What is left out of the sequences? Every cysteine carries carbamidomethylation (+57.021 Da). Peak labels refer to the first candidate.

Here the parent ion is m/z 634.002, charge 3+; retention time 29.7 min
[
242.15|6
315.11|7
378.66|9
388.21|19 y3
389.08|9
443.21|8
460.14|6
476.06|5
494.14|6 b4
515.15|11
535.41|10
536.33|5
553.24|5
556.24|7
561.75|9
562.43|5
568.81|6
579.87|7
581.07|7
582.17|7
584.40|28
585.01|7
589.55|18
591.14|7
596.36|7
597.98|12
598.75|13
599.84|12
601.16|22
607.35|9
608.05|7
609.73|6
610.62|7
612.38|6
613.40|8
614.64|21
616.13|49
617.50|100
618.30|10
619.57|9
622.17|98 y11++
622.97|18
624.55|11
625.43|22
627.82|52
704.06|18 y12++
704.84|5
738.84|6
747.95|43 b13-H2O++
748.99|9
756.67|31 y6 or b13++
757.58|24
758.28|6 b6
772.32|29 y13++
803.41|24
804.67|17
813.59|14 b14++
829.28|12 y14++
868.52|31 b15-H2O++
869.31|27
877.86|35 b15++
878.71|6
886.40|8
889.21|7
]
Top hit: ENLHYTTVADRPDIKK (prob. 0.99)
Modified residues: none
Matched intensity: 32%
Bonds covered: 8 of 15
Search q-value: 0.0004
Neutral mass: 1898.984 Da

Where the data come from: The enzyme used for digestion was trypsin. Precursors were fragmented using CID. Fragment tolerance: 0.5 m/z.